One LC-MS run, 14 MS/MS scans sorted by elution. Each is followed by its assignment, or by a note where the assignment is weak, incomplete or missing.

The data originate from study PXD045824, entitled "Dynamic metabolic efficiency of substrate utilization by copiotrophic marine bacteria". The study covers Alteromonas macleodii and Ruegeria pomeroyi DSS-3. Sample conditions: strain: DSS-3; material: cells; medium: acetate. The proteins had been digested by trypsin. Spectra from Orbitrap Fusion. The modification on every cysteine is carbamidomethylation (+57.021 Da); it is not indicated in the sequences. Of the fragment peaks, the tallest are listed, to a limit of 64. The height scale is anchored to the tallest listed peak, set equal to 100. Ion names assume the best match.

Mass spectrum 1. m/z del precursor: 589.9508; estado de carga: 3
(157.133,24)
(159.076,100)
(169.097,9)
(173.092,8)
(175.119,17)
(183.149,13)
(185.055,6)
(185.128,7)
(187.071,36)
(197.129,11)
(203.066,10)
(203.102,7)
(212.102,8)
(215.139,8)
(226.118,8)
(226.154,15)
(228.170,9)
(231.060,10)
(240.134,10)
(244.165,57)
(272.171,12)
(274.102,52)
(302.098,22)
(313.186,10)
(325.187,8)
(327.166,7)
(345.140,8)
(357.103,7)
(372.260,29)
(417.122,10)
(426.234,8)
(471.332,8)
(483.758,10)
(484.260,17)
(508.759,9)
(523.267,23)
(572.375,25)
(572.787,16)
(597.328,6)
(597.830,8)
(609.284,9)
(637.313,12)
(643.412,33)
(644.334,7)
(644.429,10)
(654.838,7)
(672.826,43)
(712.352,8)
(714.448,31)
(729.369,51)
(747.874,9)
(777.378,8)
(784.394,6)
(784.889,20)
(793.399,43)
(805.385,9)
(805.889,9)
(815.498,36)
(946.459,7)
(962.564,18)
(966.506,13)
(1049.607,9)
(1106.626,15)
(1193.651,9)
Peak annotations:
mz,ion
244.165,y2
372.260,y3
471.332,y4
572.375,y5
643.412,y6
714.448,y7
815.498,y8
962.564,y9
1106.626,y11
1193.651,y12
597.328,y12^2+
654.838,y13^2+
712.352,y14^2+
747.874,y15^2+
805.385,y16^2+
159.076,b2
274.102,b3
345.140,b4
226.154,y2-H2O
173.092,int(TA)
185.055,int(DS-H2O)
187.071,int(AD)
203.066,int(DS)
228.170,int(VK)
231.060,int(DD)
302.098,int(DAD)
417.122,int(DADD)
597.830,y12^2+ M+1
805.889,y16^2+ M+1
Top candidate: SADADDSGSFTAATVKPK
Probability correct: 0.99
Explained intensity: 55%; Organism: Ruegeria pomeroyi

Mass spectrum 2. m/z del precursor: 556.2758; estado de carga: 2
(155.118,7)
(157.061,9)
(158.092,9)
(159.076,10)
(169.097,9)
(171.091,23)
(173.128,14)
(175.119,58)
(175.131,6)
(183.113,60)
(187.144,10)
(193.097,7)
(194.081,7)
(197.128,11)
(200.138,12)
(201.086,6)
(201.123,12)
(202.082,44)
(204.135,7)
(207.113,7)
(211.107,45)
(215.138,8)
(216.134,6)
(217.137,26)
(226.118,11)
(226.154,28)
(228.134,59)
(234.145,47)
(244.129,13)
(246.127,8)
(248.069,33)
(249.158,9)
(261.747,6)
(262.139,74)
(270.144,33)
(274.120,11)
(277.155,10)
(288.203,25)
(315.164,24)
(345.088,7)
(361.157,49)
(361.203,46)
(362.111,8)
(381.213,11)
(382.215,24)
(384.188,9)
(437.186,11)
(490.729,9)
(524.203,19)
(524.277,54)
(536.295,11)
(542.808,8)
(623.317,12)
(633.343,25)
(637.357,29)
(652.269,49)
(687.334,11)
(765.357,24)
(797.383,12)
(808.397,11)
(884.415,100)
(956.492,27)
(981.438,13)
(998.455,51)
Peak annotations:
mz,ion
262.139,y2
361.203,y3
524.277,y4
637.357,y5
797.383,y6
884.415,y7
998.455,y8
228.134,b2
315.164,b3
244.129,y2-H2O
981.438,y8-NH3
490.729,y8-H2O^2+
211.107,b2-NH3
200.138,a2
362.111,int(NSC)
437.186,int(CLY)
Top candidate: LNSCLYVDK
Probability correct: 0.99
Explained intensity: 39%; Organism: Ruegeria pomeroyi

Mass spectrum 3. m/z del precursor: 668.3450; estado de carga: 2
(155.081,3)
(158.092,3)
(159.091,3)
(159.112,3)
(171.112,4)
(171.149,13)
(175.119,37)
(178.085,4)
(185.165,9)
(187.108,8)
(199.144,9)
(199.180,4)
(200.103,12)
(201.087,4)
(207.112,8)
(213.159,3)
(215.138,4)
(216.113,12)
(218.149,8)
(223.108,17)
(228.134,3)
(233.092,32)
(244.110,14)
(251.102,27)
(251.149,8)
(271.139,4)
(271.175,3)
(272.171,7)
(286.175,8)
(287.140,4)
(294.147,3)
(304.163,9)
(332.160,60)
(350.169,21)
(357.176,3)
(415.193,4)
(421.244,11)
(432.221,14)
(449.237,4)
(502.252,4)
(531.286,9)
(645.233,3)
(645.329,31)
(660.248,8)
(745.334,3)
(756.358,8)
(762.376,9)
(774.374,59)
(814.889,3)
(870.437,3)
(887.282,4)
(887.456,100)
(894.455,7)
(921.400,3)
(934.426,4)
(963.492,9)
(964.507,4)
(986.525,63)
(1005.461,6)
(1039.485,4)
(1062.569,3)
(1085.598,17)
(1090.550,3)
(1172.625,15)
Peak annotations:
mz,ion
175.119,y1
304.163,y2
432.221,y3
531.286,y4
645.329,y5
774.374,y6
887.456,y7
986.525,y8
1085.598,y9
1172.625,y10
251.102,b2
350.169,b3
449.237,b4
158.092,y1-NH3
287.140,y2-NH3
415.193,y3-NH3
756.358,y6-H2O
870.437,y7-NH3
233.092,b2-H2O
332.160,b3-H2O
223.108,a2
421.244,a4
159.112,int(SV-CO)
171.149,int(VV-CO)
185.165,int(VI-CO)
187.108,int(SV)
199.144,int(VV)
213.159,int(VI)
228.134,int(VQ)
286.175,int(SVV)
357.176,int(IEN)
Top candidate: YSVVIENVQER
Probability correct: 0.99
Explained intensity: 77%; Organism: Ruegeria pomeroyi

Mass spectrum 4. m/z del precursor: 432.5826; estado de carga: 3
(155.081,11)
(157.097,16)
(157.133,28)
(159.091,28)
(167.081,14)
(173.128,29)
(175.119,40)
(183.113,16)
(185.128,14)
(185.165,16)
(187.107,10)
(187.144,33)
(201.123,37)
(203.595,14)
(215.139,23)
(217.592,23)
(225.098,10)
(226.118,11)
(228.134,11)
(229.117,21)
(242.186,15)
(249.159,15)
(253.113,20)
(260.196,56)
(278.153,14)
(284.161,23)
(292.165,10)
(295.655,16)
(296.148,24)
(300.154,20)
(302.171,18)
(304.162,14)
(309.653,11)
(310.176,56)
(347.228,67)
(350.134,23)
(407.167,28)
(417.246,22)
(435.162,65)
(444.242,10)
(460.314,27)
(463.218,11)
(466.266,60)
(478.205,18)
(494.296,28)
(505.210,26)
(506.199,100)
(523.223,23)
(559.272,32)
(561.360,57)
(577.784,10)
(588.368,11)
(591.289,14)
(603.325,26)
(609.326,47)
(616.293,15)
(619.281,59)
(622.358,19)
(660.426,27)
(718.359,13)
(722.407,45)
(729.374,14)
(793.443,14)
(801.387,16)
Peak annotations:
mz,ion
260.196,y2
347.228,y3
460.314,y4
561.360,y5
660.426,y6
523.223,b5
242.186,y2-H2O
435.162,b4-NH3
217.592,b4-H2O^2+
505.210,b5-H2O
506.199,b5-NH3
253.113,b5-H2O^2+
619.281,b6-NH3
309.653,b6-H2O^2+
718.359,b7-NH3
284.161,int(TIS-H2O)
302.171,int(TIS)
Top candidate: QADHAIVTISLK
Probability correct: 0.99
Explained intensity: 38%; Organism: Ruegeria pomeroyi
Likely also present: SDKIDLGVGVYK, charge 3, m/z 431.91; its peaks: y2 310.176, b4 444.242, y4 466.266, b5 559.272, y6 622.358, b7 729.374

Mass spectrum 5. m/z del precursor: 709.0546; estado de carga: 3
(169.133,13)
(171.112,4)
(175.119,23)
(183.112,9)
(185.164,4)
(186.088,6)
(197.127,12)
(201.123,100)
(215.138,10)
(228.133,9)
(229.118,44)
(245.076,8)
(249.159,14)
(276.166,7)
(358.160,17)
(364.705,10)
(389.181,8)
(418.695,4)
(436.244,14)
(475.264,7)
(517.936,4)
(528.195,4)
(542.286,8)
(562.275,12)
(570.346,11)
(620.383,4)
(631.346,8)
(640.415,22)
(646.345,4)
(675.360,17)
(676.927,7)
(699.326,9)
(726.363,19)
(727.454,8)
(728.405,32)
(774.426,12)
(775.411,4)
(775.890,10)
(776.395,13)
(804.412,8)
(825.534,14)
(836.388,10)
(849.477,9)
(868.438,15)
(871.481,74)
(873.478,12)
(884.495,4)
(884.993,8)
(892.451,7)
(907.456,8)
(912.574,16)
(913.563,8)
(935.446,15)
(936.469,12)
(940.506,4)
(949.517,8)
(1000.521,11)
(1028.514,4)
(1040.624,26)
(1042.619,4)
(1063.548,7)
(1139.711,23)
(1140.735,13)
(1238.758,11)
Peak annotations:
mz,ion
175.119,y1
640.415,y6
825.534,y8
912.574,y9
1040.624,y10
570.346,y11^2+
1238.758,y12
884.495,y17^2+
229.118,b2
358.160,b3
940.506,y18-NH3^2+
868.438,b17-NH3^2+
201.123,a2
884.993,y17^2+ M+1
Top candidate: DLEADETLVVQSGKPVAVVR
Probability correct: 0.90
Explained intensity: 36%; Organism: Ruegeria pomeroyi
Likely also present: RPNEAMHVKPYGAVGQVEPVLCNLR, charge 4, m/z 709.37; its peaks: y4 562.275, y5 675.360, b6 699.326, y6 774.426, b7 836.388, y7 871.481, b8 935.446, y8 1000.521, b9 1063.548

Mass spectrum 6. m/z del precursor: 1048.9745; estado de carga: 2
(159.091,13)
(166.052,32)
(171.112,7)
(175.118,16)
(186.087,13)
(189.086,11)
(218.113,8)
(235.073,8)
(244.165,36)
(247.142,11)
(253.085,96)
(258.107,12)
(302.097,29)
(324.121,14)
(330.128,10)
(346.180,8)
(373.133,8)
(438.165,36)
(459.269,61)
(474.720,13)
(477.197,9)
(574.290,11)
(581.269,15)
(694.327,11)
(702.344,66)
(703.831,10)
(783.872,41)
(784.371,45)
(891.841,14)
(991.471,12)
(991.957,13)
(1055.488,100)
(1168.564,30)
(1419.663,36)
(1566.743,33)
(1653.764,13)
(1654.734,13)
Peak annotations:
mz,ion
175.118,y1
346.180,y3
459.269,y4
574.290,y5
1055.488,y9
1168.564,y10
1419.663,y13
1566.743,y14
783.872,y14^2+
1653.764,y15
991.471,y19^2+
302.097,b3
373.133,b4
171.112,int(IG)
258.107,int(GEA)
784.371,y14^2+ M+1
Top candidate: DGEAASFGGHIGYNFDLGNR
Probability correct: 0.99
Explained intensity: 51%; Organism: Ruegeria pomeroyi

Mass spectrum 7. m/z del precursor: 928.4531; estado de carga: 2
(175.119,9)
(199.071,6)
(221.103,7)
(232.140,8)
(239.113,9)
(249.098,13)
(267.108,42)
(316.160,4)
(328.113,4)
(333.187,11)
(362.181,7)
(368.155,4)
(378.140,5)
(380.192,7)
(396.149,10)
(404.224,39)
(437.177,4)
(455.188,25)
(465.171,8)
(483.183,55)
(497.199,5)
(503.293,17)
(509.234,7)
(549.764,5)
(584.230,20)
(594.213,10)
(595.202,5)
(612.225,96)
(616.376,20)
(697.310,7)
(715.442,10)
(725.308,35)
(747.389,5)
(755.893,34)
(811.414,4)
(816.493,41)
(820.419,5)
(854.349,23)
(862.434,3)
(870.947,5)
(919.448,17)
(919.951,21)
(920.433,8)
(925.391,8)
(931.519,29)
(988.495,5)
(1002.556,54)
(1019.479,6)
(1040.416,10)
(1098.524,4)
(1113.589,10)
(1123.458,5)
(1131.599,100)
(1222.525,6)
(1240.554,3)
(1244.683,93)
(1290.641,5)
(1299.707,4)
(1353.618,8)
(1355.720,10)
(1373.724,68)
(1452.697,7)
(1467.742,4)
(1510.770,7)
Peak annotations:
mz,ion
175.119,y1
232.140,y2
333.187,y3
404.224,y4
503.293,y5
616.376,y6
715.442,y7
816.493,y8
931.519,y9
1002.556,y10
1131.599,y11
1244.683,y12
1373.724,y13
1510.770,y14
755.893,y14^2+
820.419,y15^2+
870.947,y16^2+
483.183,b4
612.225,b5
725.308,b6
854.349,b7
925.391,b8
1040.416,b9
1353.618,b12
316.160,y3-NH3
1113.589,y11-H2O
1355.720,y13-H2O
811.414,y15-H2O^2+
862.434,y16-NH3^2+
199.071,b2-H2O
328.113,b3-H2O
465.171,b4-H2O
594.213,b5-H2O
1123.458,b10-H2O
1222.525,b11-H2O
455.188,a4
584.230,a5
697.310,a6
919.448,precursor-H2O^2+
239.113,int(EH-CO)
249.098,int(EH-H2O)
267.108,int(EH)
362.181,int(HEI-H2O)
368.155,int(TEH)
378.140,int(EHE-H2O)
380.192,int(HEI)
396.149,int(EHE)
497.199,int(TEHE)
509.234,int(EHEI)
919.951,precursor-H2O^2+ M+1
Top candidate: DTEHEIEADTVLVATGR
Probability correct: 0.99
Explained intensity: 94%; Organism: Ruegeria pomeroyi

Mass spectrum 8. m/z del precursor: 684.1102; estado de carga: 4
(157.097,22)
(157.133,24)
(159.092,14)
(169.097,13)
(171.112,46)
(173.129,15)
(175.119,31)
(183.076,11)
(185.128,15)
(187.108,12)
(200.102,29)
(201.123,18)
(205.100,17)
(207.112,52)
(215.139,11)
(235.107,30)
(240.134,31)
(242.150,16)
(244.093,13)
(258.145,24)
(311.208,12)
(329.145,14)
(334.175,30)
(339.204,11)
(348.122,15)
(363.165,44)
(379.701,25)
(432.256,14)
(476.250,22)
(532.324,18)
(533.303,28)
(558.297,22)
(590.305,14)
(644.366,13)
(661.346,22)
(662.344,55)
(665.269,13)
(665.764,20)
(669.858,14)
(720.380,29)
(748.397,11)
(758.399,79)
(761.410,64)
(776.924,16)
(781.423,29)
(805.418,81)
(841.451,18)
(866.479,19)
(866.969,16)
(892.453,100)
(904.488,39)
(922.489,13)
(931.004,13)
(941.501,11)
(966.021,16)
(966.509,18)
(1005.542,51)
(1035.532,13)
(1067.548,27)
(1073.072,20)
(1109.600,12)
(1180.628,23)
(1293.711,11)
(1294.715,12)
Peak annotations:
mz,ion
781.423,y14^2+
866.479,y16^2+
966.021,y18^2+
1073.072,y20^2+
157.097,b2
258.145,b3
761.410,y6-NH3
240.134,b3-H2O
339.204,b4-H2O
Top candidate: VGTVTMDVAQAVQNAKGGEVQFKVEK
Probability correct: 0.60

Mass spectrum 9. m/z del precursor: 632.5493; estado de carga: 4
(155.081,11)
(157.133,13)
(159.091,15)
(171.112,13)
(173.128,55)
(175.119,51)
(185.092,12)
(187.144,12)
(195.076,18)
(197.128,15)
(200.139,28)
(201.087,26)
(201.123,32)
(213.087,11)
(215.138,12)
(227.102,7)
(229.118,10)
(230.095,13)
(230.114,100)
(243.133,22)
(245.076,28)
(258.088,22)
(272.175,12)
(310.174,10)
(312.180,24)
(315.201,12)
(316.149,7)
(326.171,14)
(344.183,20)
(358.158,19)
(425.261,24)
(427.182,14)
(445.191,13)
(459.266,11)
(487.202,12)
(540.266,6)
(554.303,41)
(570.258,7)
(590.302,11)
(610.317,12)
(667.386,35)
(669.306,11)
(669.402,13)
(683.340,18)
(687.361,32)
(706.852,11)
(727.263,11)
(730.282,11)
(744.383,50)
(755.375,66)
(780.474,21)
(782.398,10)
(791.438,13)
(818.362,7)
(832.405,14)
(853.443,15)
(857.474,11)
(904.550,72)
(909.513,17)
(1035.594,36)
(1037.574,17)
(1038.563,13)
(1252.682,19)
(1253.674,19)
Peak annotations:
mz,ion
175.119,y1
312.180,y2
425.261,y3
554.303,y4
667.386,y5
780.474,y6
909.513,y7
1037.574,y8
706.852,y11^2+
755.375,y12^2+
201.123,b2
316.149,b3
445.191,b4
818.362,b7
427.182,b4-H2O
540.266,b5-H2O
669.306,b6-H2O
173.128,a2
358.158,int(LDE)
487.202,int(DELE)
730.282,int(PCSQQE)
Top candidate: SLDELEMAEPCSQQELLEIHR
Probability correct: 0.99
Explained intensity: 37%; Organism: Ruegeria pomeroyi
Likely also present: LGNPLDPETTIGPMANVR, charge 3, m/z 632.33; its peaks: b2 171.112, y4 459.266, b6 610.317, y6 687.361, y7 744.383

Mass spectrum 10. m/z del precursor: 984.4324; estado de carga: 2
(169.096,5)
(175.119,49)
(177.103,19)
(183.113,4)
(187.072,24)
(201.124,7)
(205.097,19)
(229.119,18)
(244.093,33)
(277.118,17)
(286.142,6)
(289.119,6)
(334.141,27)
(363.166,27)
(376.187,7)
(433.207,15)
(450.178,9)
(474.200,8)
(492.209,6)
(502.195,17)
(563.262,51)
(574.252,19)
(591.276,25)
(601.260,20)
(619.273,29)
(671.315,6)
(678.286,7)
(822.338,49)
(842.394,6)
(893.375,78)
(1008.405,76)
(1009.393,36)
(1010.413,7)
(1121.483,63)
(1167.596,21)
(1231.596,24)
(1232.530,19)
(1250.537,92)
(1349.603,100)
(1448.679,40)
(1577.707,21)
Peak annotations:
mz,ion
175.119,y1
450.178,y3
563.262,y4
678.286,y5
822.338,y7
893.375,y8
1008.405,y9
1121.483,y10
1250.537,y11
1349.603,y12
1448.679,y13
1577.707,y14
187.072,b2
244.093,b3
619.273,b6
1232.530,y11-H2O
502.195,b5-H2O
601.260,b6-H2O
591.276,a6
177.103,int(GF-CO)
201.124,int(EV-CO)
205.097,int(GF)
229.119,int(EV)
277.118,int(FE)
334.141,int(EGF)
376.187,int(FEV)
433.207,int(GFEV)
Top candidate: GEGFEVVELDAGSDLCDR
Probability correct: 0.99
Explained intensity: 84%; Organism: Ruegeria pomeroyi

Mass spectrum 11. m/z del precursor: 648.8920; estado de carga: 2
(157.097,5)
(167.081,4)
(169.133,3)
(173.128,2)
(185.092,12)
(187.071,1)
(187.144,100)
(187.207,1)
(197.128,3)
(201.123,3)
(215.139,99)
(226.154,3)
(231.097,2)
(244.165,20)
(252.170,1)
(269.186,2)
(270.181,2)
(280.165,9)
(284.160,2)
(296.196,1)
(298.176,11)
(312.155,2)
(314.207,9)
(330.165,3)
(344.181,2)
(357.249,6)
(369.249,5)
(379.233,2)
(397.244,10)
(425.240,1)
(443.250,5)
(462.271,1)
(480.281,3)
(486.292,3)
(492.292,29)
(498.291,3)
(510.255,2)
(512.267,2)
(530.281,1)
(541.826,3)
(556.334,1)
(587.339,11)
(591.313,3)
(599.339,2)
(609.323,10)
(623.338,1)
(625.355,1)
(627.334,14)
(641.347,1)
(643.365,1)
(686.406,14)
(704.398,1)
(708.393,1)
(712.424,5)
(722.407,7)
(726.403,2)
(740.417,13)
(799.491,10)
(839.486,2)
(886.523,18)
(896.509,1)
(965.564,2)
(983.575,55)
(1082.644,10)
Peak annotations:
mz,ion
244.165,y2
357.249,y3
486.292,y4
587.339,y5
686.406,y6
799.491,y7
886.523,y8
983.575,y9
492.292,y9^2+
1082.644,y10
541.826,y10^2+
215.139,b2
314.207,b3
498.291,b5
226.154,y2-H2O
965.564,y9-H2O
197.128,b2-H2O
296.196,b3-H2O
480.281,b5-H2O
187.144,a2
157.097,int(PS-CO)
167.081,int(PS-H2O)
173.128,int(SI-CO)
185.092,int(PS)
201.123,int(SI)
231.097,int(TE)
280.165,int(PSI-H2O)
284.160,int(VPS)
298.176,int(PSI)
312.155,int(VTE-H2O)
330.165,int(VTE)
344.181,int(TEL)
397.244,int(IVPS)
443.250,int(IVTE)
627.334,int(PSIVTE)
Top candidate: TIVPSIVTELPK
Probability correct: 0.99
Explained intensity: 86%; Organism: Ruegeria pomeroyi

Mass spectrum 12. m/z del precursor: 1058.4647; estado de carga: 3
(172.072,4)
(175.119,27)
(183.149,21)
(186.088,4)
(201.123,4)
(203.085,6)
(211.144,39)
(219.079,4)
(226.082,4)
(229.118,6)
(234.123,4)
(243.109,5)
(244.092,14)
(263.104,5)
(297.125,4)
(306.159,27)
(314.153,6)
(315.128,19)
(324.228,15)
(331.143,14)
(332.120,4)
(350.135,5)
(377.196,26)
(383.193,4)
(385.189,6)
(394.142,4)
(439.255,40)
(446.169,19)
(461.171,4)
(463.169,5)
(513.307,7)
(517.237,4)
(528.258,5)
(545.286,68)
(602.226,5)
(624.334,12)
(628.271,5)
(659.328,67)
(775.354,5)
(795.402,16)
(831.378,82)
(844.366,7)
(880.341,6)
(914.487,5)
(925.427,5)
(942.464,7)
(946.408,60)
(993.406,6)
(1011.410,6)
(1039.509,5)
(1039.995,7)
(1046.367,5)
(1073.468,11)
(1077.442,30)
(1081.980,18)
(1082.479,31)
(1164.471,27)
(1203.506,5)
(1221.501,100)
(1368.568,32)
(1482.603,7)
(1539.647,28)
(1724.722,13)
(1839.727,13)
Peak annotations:
mz,ion
175.119,y1
306.159,y2
377.196,y3
545.286,y5
659.328,y6
831.378,y8
946.408,y9
1077.442,y10
1164.471,y11
1221.501,y12
1368.568,y13
1482.603,y14
1724.722,y17
1839.727,y18
1081.980,y21^2+
203.085,b2
331.143,b3
446.169,b4
528.258,y5-NH3
1073.468,y21-NH3^2+
880.341,b8-H2O
993.406,b9-H2O
172.072,int(GN)
183.149,int(LP-CO)
186.088,int(GQ)
201.123,int(SL)
211.144,int(LP)
219.079,int(SM)
229.118,int(LD)
243.109,int(GQG)
244.092,int(QD)
263.104,int(DF)
315.128,int(AQD)
324.228,int(LPL)
350.135,int(DFS)
439.255,int(PLLD)
624.334,int(PLLDGQ)
1082.479,y21^2+ M+1
Top candidate: MAQDFSMSLPLLDGQGNFGSMDGDNPAAMR
Probability correct: 0.99
Explained intensity: 84%; Organism: Ruegeria pomeroyi

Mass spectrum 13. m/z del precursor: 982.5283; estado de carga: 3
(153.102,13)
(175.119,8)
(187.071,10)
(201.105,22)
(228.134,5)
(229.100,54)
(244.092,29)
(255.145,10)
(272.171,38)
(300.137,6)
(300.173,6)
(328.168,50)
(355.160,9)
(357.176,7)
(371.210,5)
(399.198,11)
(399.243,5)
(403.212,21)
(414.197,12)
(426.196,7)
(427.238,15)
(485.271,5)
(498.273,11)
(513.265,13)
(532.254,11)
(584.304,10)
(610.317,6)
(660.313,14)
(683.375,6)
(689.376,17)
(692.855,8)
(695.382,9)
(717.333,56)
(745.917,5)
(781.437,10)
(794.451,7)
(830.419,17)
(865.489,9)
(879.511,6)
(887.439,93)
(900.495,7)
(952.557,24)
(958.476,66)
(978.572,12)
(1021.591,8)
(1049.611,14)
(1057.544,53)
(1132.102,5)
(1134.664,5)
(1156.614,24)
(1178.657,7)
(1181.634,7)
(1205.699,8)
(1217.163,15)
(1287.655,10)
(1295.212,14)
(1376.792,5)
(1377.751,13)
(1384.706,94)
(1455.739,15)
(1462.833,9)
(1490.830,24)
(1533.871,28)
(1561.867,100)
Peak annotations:
mz,ion
175.119,y1
272.171,y2
403.212,y3
532.254,y4
660.313,y5
717.333,y6
830.419,y7
887.439,y8
958.476,y9
1057.544,y10
1156.614,y11
1287.655,y12
1384.706,y13
692.855,y13^2+
1455.739,y14
1132.102,y21^2+
1181.634,y22^2+
1217.163,y23^2+
1295.212,y25^2+
187.071,b2
244.092,b3
357.176,b4
414.197,b5
513.265,b6
584.304,b7
683.375,b8
952.557,b10
1049.611,b11
1178.657,b12
1377.751,b14
689.376,b14^2+
1490.830,b15
745.917,b15^2+
1561.867,b16
781.437,b16^2+
255.145,y2-NH3
485.271,a6
1462.833,a15
1533.871,a16
201.105,int(PM-CO)
228.134,int(GLG)
229.100,int(PM)
300.137,int(APM)
328.168,int(PMV)
355.160,int(PEQ)
426.196,int(PEQA)
427.238,int(PMVV)
498.273,int(PMVVA)
610.317,int(PEQALA)
Top candidate: DAGLGVAVLRPEQALAPMVVAGLGQEMPR
Probability correct: 0.99
Explained intensity: 90%; Organism: Ruegeria pomeroyi

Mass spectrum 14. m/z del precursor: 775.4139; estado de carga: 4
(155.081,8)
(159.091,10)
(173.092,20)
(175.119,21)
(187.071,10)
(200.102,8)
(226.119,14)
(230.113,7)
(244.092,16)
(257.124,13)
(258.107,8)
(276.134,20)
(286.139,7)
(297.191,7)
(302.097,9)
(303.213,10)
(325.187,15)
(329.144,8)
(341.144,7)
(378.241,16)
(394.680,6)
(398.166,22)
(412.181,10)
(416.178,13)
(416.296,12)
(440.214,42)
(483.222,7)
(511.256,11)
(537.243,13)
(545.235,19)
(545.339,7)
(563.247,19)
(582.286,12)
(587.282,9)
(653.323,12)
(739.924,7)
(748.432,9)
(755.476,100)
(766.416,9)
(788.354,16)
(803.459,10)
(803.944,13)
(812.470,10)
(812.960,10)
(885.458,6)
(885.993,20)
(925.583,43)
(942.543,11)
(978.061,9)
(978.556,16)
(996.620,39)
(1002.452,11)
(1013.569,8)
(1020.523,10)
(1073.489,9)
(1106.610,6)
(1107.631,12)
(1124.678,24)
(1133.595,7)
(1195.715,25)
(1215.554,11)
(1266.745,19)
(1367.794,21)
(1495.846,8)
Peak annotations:
mz,ion
175.119,y1
303.213,y2
416.296,y3
545.339,y4
755.476,y6
378.241,y6^2+
925.583,y8
996.620,y9
1124.678,y10
1195.715,y11
1266.745,y12
1367.794,y13
1495.846,y14
748.432,y14^2+
812.470,y15^2+
885.993,y16^2+
942.543,y17^2+
978.061,y18^2+
1013.569,y19^2+
1106.610,y21^2+
173.092,b2
416.178,b5
563.247,b6
788.354,b9
1002.452,b11
1073.489,b12
1215.554,b14
739.924,y14-NH3^2+
803.459,y15-H2O^2+
803.944,y15-NH3^2+
155.081,b2-H2O
398.166,b5-H2O
545.235,b6-H2O
187.071,int(AD)
200.102,int(AQ)
226.119,int(PGA)
230.113,int(QT)
244.092,int(ADG)
257.124,int(QQ)
258.107,int(DAA)
276.134,int(FQ)
286.139,int(AVD)
325.187,int(PGAV)
329.144,int(DAAA)
440.214,int(PGAVD)
978.556,y18^2+ M+1
Top candidate: TADGAFPGAVDAAALFQQTAAQAGIPLEIKR
Probability correct: 0.99
Explained intensity: 82%; Organism: Ruegeria pomeroyi